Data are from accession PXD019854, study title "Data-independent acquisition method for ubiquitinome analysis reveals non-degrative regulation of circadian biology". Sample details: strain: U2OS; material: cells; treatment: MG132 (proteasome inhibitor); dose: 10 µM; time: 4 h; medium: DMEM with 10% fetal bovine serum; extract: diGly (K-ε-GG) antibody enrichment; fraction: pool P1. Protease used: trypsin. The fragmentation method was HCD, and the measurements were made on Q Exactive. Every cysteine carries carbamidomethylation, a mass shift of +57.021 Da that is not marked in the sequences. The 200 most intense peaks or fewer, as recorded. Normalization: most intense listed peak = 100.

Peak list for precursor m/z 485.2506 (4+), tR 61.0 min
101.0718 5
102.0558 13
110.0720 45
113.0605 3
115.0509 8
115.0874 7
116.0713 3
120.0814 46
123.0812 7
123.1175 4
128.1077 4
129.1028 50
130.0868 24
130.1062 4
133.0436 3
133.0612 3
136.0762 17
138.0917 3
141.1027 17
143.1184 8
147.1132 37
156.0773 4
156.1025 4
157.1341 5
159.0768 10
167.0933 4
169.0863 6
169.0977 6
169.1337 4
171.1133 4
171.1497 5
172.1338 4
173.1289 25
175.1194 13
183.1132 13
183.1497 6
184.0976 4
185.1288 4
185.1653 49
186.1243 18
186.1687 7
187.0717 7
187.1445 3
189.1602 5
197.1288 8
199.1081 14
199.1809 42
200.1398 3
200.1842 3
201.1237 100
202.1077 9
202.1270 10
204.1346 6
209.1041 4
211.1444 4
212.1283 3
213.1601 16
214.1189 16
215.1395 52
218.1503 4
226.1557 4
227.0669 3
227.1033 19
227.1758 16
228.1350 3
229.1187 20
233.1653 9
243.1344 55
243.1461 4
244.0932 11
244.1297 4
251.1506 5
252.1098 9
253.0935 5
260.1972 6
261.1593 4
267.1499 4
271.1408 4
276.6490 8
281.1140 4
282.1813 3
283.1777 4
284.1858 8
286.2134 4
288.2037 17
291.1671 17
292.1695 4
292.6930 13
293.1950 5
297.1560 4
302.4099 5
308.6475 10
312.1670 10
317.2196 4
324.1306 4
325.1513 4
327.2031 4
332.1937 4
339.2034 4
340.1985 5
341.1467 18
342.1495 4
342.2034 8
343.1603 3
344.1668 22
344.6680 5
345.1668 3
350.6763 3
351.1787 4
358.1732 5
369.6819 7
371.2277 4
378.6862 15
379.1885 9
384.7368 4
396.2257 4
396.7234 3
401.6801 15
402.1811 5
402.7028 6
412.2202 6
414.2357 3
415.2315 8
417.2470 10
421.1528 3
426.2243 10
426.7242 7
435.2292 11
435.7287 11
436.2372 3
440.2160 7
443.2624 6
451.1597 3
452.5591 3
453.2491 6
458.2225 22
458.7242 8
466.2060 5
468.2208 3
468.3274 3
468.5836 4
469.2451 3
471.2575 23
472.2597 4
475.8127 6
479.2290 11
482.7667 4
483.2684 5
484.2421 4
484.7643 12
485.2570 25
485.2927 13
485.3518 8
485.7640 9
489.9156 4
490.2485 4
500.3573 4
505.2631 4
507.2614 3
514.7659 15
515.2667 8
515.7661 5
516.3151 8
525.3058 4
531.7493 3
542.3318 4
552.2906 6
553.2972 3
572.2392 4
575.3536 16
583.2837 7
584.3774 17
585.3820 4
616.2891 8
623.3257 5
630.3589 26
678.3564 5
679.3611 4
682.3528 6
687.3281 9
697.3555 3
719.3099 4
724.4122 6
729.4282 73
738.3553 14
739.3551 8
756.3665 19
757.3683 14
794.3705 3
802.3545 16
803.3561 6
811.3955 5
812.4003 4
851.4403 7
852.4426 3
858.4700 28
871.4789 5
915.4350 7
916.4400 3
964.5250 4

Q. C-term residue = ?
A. K, lysine.

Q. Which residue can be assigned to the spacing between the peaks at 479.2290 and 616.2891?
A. The gap amounts to 137.0601; the matching residue is histidine (H) at residue mass 137.0589.

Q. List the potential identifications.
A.
* DLK[GG]PENVLLDAHM[Oxidation]NAK - almost certain

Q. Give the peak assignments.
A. a2 201.1237; y1-H2O 129.1028; immonium H 110.0720; y1 147.1132; y1-NH3 130.0868; b3 471.2575; y6(2+) 344.1668; y8(2+) 458.2225; b2 229.1187; internal PEN 341.1467; y7 802.3545; y9(2+) 514.7659; y7(2+) 401.6801; y7-CH4SO 738.3553; immonium E 102.0558; y4 479.2290; a2 13C 202.1270; y8-CH4SO(2+) 426.2243; y6-CH4SO(2+) 312.1670; y5(2+) 308.6475; y6 687.3281; y5-CH4SO(2+) 276.6490; y4-CH4SO 415.2315; y5 616.2891; internal LLD 342.2034; y8(2+) 13C 458.7242; y9(2+) 13C 515.2667; y7-CH4SO 13C 739.3551; y8-CH4SO(2+) 13C 426.7242; internal PENV 440.2160; y8-CH4SO 851.4403; internal K[GG]PEN 583.2837; y8 915.4350; y7-CH4SO(2+) 369.6819; y5-CH4SO 552.2906; y7 13C 803.3561; b3-H2O 453.2491; a3 443.2624; y6-CH4SO 623.3257; y6(2+) 13C 344.6680; b6 811.3955; y7(2+) 13C 402.1811; y9-CH4SO(2+) 13C 483.2684; y9(2+) 13C2 515.7661; y9-CH4SO(2+) 482.7667; b3 13C 472.2597; y13(3+) 13C 490.2485; internal NVL 327.2031; y2 218.1503; internal ENV-H2O 325.1513; internal DAH 324.1306; y13(3+) 489.9156; internal PEN 13C 342.1495; y3 332.1937; y9-CH4SO 964.5250; b6 13C 812.4003; y1-H2O 13C 130.1062; internal PENVL 553.2972; y8 13C 916.4400; internal K[GG]PE 469.2451; y6(2+) 13C2 345.1668; y2-H2O 200.1398; b5 697.3555; internal ENV 343.1603; y8-CH4SO 13C 852.4426; b6-NH3 794.3705